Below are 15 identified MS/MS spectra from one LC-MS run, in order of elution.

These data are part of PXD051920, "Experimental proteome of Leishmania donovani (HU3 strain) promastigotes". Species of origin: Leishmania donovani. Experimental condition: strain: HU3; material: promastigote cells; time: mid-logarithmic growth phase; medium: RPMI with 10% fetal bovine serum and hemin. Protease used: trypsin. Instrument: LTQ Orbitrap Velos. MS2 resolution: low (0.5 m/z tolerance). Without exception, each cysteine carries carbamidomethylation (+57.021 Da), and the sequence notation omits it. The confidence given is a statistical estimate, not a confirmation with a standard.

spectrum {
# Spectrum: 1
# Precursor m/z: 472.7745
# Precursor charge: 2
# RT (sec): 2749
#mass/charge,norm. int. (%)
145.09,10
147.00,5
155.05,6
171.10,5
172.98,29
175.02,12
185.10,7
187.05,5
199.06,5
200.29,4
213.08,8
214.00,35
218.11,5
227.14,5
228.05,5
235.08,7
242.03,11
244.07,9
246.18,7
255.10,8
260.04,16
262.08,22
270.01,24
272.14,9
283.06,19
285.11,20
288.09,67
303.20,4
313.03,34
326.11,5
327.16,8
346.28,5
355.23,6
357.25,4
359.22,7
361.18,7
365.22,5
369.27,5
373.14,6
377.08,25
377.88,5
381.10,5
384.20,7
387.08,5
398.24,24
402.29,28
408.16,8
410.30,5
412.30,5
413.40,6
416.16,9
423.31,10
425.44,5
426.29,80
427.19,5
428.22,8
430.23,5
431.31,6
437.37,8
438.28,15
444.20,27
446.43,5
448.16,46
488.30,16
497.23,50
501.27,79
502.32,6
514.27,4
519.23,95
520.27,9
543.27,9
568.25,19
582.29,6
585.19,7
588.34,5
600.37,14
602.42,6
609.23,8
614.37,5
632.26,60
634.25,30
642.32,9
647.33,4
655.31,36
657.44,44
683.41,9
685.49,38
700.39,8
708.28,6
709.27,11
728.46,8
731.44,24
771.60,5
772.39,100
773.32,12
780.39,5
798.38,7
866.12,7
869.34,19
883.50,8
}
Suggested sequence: ATDGVVIAAK (0.99)
What each peak is: {"a2": 145.09, "y1": 147.00, "b2-H2O": 155.05, "b2": 172.98, "y2": 218.11, "a3": 260.04, "b3-H2O": 270.01, "y3-NH3": 272.14, "b3": 288.09, "b4-H2O": 327.16, "y4-H2O": 384.20, "y4": 402.29, "a5": 416.16, "b5": 444.20, "y5": 501.27, "y5+i": 502.32, "b6": 543.27, "y6": 600.37, "y7": 657.44, "b8-H2O": 709.27, "y8": 772.39, "y8+i": 773.32, "b9-H2O": 780.39, "b9": 798.38}

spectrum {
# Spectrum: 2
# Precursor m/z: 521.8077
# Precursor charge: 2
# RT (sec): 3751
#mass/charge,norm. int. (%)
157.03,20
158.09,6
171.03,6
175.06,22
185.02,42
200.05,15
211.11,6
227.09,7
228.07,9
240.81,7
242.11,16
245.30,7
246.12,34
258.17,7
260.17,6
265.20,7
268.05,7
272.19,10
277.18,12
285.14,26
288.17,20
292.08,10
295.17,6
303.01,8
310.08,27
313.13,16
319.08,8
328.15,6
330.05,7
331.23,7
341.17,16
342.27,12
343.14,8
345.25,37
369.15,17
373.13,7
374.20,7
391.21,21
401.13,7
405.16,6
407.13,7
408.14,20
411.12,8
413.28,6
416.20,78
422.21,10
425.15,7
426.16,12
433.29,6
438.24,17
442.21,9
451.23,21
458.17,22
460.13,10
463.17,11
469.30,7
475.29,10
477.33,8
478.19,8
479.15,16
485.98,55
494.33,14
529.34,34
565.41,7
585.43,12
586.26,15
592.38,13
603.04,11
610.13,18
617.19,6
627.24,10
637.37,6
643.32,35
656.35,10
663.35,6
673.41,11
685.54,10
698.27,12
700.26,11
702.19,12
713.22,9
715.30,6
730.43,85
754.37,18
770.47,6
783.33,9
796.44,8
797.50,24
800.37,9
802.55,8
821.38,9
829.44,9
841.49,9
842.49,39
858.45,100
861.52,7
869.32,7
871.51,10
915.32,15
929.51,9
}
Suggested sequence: LAGASNLAVAR (0.99)
What each peak is: {"y1-H2O or a2": 157.03, "y1": 175.06, "b2": 185.02, "y2-H2O": 228.07, "b3": 242.11, "y2": 246.12, "y5²⁺": 265.20, "a4": 285.14, "b4-H2O": 295.17, "b4": 313.13, "y3-NH3": 328.15, "y3": 345.25, "y4": 416.20, "y5": 529.34, "b7": 627.24, "y6": 643.32, "b8": 698.27, "y7": 730.43, "b9": 797.50, "y9": 858.45, "y10": 929.51}

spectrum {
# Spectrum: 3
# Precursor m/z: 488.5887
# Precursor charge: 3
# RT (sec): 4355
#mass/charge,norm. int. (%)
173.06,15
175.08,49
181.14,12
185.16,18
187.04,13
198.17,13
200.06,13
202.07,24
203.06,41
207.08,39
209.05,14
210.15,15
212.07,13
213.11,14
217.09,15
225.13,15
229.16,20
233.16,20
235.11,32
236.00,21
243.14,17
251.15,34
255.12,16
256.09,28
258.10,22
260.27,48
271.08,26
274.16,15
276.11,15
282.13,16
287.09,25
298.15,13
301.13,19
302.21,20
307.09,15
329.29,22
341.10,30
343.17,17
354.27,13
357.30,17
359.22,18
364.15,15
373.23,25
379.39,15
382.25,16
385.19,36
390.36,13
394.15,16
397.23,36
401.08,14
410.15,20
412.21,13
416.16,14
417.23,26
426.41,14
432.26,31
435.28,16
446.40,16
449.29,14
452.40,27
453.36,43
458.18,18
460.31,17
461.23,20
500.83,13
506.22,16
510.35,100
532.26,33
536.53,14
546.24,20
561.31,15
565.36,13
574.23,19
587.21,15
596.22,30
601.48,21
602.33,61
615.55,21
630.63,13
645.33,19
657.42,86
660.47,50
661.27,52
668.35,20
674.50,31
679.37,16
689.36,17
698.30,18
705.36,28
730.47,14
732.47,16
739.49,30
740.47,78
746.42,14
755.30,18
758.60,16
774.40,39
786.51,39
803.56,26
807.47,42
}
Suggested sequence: SNAHGPNEFLHIK (0.99)
What each peak is: {"b2": 202.07, "b3-H2O": 255.12, "y2": 260.27, "y3": 397.23, "b4": 410.15, "y4": 510.35, "y10²⁺": 596.22, "y5": 657.42, "y6": 786.51, "b8": 807.47}

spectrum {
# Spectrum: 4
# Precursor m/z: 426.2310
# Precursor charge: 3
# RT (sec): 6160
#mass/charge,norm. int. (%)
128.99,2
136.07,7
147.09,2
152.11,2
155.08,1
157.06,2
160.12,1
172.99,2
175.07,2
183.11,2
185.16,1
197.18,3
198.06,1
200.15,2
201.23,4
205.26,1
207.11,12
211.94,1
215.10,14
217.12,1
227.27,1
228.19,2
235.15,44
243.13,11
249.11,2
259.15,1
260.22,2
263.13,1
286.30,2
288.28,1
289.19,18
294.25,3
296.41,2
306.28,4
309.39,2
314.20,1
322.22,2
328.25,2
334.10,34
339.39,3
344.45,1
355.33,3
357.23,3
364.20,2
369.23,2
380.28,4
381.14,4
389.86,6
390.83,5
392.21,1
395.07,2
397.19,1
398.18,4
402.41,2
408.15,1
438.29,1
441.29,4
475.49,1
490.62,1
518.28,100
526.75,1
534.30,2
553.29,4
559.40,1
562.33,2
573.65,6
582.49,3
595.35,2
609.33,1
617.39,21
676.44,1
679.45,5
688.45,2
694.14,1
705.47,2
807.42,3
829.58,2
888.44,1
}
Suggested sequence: LENLQTHFFK (0.90)
What each peak is: {"y1": 147.09, "a2": 215.10, "b2": 243.13, "y2": 294.25, "b3": 357.23, "y3": 441.29, "y9²⁺": 582.49, "y5": 679.45, "y6": 807.42}

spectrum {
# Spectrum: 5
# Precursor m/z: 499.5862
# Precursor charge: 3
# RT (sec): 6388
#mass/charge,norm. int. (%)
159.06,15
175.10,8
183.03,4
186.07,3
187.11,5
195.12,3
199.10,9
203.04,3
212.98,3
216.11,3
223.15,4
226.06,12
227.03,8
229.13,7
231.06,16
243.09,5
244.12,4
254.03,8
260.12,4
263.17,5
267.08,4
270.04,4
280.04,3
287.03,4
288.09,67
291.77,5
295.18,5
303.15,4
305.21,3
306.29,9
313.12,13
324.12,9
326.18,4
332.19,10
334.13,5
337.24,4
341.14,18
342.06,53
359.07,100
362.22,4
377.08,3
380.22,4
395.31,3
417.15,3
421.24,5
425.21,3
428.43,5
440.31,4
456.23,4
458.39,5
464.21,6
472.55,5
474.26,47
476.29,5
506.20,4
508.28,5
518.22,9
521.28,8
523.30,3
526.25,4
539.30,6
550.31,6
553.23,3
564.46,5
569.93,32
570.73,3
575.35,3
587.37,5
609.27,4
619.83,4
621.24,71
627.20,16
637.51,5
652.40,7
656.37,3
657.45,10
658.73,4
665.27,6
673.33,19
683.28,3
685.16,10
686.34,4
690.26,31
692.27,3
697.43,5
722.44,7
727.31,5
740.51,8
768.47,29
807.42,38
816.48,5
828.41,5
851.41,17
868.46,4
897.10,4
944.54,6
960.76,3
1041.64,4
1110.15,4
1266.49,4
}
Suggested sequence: KDDPPHWFGELR (0.99)
What each peak is: {"W immonium": 159.06, "y1": 175.10, "a2": 216.11, "b2-H2O": 226.06, "b6³⁺": 231.06, "y2": 288.09, "b3-H2O": 341.14, "b8³⁺ or b3-NH3": 342.06, "b3": 359.07, "y3": 417.15, "y4": 474.26, "y8²⁺": 521.28, "b5": 553.23, "y9²⁺": 569.93, "y5": 621.24, "y10²⁺": 627.20, "y11²⁺": 685.16, "b6": 690.26, "y6": 807.42, "y7": 944.54}

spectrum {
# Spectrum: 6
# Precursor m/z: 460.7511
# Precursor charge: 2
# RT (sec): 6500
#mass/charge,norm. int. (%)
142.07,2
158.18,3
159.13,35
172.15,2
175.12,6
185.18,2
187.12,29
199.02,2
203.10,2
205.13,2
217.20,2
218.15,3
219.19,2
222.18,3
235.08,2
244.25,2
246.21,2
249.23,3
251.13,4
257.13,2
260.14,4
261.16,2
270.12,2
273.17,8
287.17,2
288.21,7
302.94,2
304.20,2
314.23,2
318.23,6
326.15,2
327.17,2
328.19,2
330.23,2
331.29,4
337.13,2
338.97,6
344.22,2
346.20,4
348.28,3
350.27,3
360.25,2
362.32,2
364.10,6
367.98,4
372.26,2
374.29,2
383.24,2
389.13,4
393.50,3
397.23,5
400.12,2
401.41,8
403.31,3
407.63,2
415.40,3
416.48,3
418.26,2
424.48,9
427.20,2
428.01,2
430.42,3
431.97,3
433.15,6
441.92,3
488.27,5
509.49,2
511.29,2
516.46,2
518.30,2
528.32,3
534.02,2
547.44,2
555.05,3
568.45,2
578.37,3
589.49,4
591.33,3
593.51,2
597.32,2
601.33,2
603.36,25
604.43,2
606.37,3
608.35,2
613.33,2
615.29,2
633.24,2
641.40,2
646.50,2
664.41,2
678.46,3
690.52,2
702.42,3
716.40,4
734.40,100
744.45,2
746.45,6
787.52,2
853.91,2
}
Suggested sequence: SVMDSLIR (0.99)
What each peak is: {"a2": 159.13, "y1": 175.12, "b2": 187.12, "y2": 288.21, "b3": 318.23, "y3": 401.41, "b4": 433.15, "y4": 488.27, "y5": 603.36, "y5+i": 604.43, "b6": 633.24, "y6-H2O": 716.40, "y6": 734.40, "b7": 746.45}

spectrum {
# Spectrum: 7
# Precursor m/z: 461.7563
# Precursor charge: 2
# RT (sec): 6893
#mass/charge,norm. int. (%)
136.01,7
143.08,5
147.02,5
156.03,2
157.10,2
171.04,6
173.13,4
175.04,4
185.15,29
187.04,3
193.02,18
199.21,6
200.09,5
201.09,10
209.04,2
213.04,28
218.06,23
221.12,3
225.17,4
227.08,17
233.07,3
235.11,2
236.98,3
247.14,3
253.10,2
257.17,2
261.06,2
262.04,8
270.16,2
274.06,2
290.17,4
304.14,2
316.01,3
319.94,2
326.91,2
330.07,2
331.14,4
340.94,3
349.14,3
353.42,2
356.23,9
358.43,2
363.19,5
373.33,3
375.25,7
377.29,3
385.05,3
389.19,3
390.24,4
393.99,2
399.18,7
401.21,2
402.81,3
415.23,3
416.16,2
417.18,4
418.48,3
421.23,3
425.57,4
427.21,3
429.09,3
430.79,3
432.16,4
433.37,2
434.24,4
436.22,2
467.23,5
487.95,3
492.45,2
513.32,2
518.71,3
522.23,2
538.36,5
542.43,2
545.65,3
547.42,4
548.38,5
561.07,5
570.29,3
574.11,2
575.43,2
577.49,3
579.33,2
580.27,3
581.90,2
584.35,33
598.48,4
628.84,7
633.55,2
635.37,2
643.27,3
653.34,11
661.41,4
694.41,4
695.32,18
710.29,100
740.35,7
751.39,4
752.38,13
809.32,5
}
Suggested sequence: GLVDYLSR (0.90)
What each peak is: {"Y immonium": 136.01, "a2": 143.08, "b2": 171.04, "y1": 175.04, "y2": 262.04, "b3": 270.16, "y3": 375.25, "y4": 538.36, "y5": 653.34, "b6": 661.41, "y6": 752.38}

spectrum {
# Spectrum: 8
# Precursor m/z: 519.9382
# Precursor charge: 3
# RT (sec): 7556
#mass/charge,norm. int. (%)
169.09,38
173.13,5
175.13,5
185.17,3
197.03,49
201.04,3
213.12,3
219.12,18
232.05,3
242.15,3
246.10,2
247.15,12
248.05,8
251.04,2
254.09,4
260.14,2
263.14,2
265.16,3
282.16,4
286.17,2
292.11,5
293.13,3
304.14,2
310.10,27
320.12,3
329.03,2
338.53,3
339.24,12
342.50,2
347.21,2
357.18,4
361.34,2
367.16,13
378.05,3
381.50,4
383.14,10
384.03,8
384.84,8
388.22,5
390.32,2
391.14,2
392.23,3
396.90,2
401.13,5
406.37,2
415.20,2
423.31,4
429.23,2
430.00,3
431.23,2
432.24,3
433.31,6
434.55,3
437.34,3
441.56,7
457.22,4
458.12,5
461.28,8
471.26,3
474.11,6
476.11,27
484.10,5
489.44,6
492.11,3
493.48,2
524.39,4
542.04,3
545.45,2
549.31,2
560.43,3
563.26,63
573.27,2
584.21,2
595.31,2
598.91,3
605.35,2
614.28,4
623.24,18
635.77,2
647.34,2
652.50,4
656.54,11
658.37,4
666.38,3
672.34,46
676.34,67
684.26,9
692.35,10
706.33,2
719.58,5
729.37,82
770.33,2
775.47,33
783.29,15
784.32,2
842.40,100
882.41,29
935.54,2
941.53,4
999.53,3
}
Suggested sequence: SIHDAVCVISETVK (0.99)
What each peak is: {"b2": 201.04, "y2": 246.10, "a3": 310.10, "b3-H2O": 320.12, "y3": 347.21, "b7-H2O²⁺": 383.14, "y7²⁺": 388.22, "y4": 476.11, "y5": 563.26, "b6": 623.24, "b12²⁺": 656.54, "y6-H2O": 658.37, "y6": 676.34, "y7": 775.47, "b7": 783.29, "b7+i": 784.32, "b8": 882.41}

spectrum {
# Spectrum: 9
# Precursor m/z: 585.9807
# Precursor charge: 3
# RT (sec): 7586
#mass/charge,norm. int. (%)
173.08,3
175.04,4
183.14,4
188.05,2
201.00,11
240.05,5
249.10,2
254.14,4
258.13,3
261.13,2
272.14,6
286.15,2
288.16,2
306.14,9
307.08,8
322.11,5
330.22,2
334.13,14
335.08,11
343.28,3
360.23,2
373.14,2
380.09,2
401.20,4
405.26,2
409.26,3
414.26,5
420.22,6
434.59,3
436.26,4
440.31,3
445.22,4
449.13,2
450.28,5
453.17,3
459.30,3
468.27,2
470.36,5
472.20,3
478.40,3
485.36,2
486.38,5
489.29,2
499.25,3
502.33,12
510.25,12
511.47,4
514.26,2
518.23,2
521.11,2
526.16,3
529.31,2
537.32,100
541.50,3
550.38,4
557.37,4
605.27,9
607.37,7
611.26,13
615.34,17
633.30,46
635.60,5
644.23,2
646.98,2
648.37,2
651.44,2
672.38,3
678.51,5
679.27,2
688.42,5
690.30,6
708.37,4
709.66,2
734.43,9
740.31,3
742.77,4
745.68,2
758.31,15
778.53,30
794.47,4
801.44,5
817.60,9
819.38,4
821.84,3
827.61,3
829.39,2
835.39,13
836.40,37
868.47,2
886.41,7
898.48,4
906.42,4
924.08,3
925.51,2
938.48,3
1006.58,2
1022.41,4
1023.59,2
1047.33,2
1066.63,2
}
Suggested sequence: LSAESSDQHLLSLVEK (0.99)
What each peak is: {"a2": 173.08, "b2-H2O": 183.14, "b2 or b4²⁺": 201.00, "b3-H2O": 254.14, "y2-H2O": 258.13, "b3": 272.14, "y6": 688.42, "b7": 690.30, "y14²⁺": 778.53, "y7": 801.44, "y9": 1066.63}

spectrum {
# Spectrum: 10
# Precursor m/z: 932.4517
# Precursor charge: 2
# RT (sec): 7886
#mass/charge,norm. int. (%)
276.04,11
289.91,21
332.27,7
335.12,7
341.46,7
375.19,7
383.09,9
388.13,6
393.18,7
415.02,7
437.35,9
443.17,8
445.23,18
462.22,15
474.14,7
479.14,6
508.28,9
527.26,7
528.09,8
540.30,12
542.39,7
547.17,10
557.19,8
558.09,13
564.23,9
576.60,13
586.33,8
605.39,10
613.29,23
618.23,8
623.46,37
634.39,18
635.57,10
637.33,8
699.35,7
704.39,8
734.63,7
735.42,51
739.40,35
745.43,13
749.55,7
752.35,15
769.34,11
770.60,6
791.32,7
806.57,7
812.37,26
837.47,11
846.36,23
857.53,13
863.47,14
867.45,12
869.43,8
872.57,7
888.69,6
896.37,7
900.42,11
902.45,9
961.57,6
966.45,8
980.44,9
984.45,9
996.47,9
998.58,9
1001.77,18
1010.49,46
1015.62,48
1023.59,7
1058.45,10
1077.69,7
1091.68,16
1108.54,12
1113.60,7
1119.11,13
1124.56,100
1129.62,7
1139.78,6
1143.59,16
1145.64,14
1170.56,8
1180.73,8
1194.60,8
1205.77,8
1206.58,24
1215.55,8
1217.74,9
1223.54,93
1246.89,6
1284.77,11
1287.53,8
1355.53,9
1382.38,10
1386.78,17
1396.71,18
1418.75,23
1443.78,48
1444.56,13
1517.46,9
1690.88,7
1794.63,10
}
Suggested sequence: SLGYGYVNFQTTADAEK (0.99)
What each peak is: {"y2": 276.04, "a4": 393.18, "y4-NH3": 445.23, "y4": 462.22, "a6": 613.29, "b6-H2O": 623.46, "y6": 634.39, "y7": 735.42, "b8-NH3": 837.47, "y8-NH3": 846.36, "y8": 863.47, "b9-NH3": 984.45, "y9": 1010.49, "y10": 1124.56, "b10": 1129.62, "y11-NH3": 1206.58, "y11": 1223.54, "y12": 1386.78, "y13": 1443.78}

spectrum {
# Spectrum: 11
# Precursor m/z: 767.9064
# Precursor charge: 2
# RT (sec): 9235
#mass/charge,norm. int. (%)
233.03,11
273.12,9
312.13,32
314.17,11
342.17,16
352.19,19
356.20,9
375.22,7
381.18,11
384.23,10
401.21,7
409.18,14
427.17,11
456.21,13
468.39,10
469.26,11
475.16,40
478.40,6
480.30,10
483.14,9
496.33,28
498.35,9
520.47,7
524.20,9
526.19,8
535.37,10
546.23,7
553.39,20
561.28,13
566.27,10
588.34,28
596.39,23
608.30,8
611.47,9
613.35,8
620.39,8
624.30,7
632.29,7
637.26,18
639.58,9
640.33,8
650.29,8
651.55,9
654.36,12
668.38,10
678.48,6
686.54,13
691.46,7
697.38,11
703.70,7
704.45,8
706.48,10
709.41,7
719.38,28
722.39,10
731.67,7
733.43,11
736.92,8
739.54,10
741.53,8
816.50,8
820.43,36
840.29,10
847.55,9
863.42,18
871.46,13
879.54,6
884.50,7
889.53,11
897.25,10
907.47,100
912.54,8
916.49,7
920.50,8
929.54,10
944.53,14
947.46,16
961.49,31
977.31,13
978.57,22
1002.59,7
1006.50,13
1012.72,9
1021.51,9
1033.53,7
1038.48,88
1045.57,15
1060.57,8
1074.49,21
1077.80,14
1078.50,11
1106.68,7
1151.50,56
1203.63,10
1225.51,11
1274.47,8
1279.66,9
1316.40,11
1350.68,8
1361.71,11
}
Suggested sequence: AIAQLMSTMLYHR (0.99)
What each peak is: {"y2": 312.13, "a4": 356.20, "b4": 384.23, "a5": 469.26, "y3": 475.16, "b5-NH3": 480.30, "y4": 588.34, "b7-H2O": 697.38, "y5": 719.38, "b8": 816.50, "y6": 820.43, "y7": 907.47, "b9-H2O": 929.54, "b9": 947.46, "y8": 1038.48, "b10": 1060.57, "y9": 1151.50, "y10": 1279.66, "y11": 1350.68}

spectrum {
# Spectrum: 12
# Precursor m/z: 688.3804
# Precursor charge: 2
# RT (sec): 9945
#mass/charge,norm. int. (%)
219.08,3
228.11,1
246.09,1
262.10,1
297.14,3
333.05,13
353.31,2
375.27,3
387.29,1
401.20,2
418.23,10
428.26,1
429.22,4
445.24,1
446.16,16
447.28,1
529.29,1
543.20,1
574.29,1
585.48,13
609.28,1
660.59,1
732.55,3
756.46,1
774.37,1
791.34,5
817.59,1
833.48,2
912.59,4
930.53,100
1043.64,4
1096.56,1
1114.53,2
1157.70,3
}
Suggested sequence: SMNLPTFPLLSR (0.99)
What each peak is: {"b2": 219.08, "y2": 262.10, "b3": 333.05, "y3": 375.27, "a4": 418.23, "b4-NH3": 429.22, "b4": 446.16, "b4+i": 447.28, "y5": 585.48, "y6": 732.55, "b7": 791.34, "y7": 833.48, "y8-H2O": 912.59, "y8": 930.53, "y9": 1043.64, "b10-H2O": 1096.56, "b10": 1114.53, "y10": 1157.70}

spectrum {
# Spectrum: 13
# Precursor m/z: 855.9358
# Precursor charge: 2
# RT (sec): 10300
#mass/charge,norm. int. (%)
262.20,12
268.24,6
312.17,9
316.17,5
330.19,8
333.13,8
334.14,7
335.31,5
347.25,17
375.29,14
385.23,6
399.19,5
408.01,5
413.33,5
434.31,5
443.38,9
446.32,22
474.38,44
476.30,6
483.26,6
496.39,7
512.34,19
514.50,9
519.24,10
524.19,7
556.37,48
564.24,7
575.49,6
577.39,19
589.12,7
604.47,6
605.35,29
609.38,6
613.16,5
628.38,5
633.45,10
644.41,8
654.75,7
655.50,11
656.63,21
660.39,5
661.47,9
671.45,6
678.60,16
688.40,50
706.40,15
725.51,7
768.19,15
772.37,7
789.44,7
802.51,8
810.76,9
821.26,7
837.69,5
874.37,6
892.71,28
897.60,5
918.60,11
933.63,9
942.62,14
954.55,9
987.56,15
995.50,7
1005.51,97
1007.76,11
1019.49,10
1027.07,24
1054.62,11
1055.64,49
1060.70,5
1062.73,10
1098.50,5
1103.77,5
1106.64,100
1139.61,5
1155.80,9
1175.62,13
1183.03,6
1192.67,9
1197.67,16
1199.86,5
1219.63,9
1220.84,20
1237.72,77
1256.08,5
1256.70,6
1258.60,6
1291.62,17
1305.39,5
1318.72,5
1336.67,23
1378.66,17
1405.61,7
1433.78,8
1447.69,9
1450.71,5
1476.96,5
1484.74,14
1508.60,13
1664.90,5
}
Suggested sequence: GGFLVMTPFEIADTGR (0.90)
What each peak is: {"b3": 262.20, "y3-NH3": 316.17, "y3": 333.13, "a4": 347.25, "b4": 375.29, "a5": 446.32, "b5": 474.38, "y5": 519.24, "a6": 577.39, "b6": 605.35, "b7-H2O": 688.40, "b7": 706.40, "y13²⁺": 725.51, "y9-H2O": 987.56, "y9": 1005.51, "y10": 1106.64, "b11": 1192.67, "y11-H2O": 1219.63, "y11": 1237.72, "y12-H2O": 1318.72, "y12": 1336.67, "b13": 1378.66}

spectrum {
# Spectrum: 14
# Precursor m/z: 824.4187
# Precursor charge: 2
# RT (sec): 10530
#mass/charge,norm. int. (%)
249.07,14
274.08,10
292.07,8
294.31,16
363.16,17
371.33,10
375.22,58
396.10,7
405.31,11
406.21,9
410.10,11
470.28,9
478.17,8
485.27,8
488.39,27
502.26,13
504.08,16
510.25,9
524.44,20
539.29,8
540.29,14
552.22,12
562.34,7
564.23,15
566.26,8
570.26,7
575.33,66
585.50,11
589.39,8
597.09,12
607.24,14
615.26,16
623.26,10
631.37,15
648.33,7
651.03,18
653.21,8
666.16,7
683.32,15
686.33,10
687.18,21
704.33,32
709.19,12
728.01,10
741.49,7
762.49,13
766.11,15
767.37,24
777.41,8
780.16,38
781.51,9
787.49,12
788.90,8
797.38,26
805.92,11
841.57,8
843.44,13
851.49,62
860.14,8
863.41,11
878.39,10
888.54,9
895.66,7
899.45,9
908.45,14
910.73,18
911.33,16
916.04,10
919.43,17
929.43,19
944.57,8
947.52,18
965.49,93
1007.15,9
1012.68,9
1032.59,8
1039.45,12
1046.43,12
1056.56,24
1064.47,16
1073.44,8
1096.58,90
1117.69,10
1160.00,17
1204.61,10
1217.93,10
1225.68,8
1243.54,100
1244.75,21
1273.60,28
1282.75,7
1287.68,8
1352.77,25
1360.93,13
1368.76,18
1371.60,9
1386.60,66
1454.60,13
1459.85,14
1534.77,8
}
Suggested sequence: LYQFMNFESLISR (0.99)
What each peak is: {"a2": 249.07, "y3": 375.22, "b3": 405.31, "y4-H2O": 470.28, "y4": 488.39, "b4": 552.22, "y5": 575.33, "b5-NH3": 666.16, "b5": 683.32, "y6-H2O or y11²⁺": 686.33, "y6": 704.33, "b6": 797.38, "y7": 851.49, "b7": 944.57, "y8-H2O": 947.52, "y8": 965.49, "b8": 1073.44, "y9": 1096.58, "y10-H2O": 1225.68, "y10": 1243.54, "b10": 1273.60, "y11": 1371.60, "b11": 1386.60, "y12": 1534.77}

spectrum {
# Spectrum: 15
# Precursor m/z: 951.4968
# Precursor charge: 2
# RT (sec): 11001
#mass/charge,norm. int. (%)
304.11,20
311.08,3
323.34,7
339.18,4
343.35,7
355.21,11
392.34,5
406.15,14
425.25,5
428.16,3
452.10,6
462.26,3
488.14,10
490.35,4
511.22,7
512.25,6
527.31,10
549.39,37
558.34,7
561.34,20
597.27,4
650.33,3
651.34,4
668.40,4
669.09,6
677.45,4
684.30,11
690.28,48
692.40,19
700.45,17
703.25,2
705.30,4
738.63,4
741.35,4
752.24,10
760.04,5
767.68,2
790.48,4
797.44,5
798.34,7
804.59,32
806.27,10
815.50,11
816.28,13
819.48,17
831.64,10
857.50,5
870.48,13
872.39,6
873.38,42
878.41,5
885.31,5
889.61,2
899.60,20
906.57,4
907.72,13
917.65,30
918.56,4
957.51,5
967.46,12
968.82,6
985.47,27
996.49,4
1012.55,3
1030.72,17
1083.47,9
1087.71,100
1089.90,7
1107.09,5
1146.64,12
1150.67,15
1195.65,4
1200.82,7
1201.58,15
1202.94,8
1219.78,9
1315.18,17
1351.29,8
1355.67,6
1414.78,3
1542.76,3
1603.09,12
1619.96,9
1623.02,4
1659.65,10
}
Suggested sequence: DDEQTLLGLLNESLVSR (0.99)
What each peak is: {"y3-H2O": 343.35, "b4": 488.14, "y5 or a5": 561.34, "b6-H2O": 684.30, "y6": 690.28, "b7-H2O": 797.44, "b7-NH3": 798.34, "y7": 804.59, "b7": 815.50, "b8": 872.39, "y8-H2O": 899.60, "y8": 917.65, "y8+i": 918.56, "b9-H2O": 967.46, "b9": 985.47, "y9-H2O": 1012.55, "y9": 1030.72, "y10": 1087.71, "b11-NH3": 1195.65, "y11": 1200.82, "y13": 1414.78, "b15-H2O": 1623.02}